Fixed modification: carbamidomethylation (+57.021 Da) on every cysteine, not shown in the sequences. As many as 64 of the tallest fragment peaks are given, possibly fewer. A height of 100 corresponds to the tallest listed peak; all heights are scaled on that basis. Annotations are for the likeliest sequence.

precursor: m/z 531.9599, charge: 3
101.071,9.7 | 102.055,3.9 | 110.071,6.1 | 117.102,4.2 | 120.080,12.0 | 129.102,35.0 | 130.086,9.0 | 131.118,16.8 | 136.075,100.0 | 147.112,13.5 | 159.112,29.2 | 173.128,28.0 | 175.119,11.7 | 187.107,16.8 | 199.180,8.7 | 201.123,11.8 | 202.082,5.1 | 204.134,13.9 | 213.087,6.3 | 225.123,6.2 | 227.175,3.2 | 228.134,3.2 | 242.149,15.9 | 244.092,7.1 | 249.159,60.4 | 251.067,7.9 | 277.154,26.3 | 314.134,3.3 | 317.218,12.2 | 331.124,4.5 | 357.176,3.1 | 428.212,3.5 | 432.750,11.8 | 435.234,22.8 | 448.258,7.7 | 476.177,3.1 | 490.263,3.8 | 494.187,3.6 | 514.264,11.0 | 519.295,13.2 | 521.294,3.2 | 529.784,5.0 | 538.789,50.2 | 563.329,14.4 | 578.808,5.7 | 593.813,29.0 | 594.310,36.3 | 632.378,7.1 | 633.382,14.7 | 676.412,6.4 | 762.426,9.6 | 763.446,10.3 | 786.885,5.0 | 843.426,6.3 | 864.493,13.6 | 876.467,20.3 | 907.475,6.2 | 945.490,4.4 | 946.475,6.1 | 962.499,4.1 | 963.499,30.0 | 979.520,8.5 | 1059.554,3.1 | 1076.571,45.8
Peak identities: 101.071 -> immonium Q, 136.075 -> immonium Y, 173.128 -> internal SI-CO, 175.119 -> y1, 199.180 -> internal LI-CO, 201.123 -> internal SI, 213.087 -> internal PD, 227.175 -> internal LI, 242.149 -> internal IQ, 249.159 -> a2, 277.154 -> b2, 314.134 -> internal PDT, 432.750 -> y7(2+), 435.234 -> y3, 490.263 -> y8(2+), 529.784 -> y9-H2O(2+), 538.789 -> y9(2+), 563.329 -> y4, 593.813 -> y10-H2O(2+), 594.310 -> y10-NH3(2+), 676.412 -> y5, 763.446 -> y6, 864.493 -> y7, 962.499 -> y8-NH3, 979.520 -> y8, 1059.554 -> y9-NH3, 1076.571 -> y9
Top hit: YLIQPDTSIKPYR [secure, 99%]
PTMs: none; Chemical formula: C74H116N18O21; Precursor mass error: +1.0 ppm; Explained intensity: 60%; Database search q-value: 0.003; Protein: Fibrinogen beta chain (Fgb, Q8K0E8); Species: Mus musculus

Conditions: Organism(s): Mus musculus. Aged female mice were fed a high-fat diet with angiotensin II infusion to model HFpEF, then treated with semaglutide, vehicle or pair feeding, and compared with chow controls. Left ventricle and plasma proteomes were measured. Experimental condition: material: blood plasma. Proteolysis was carried out with trypsin. How were the ions fragmented? By HCD.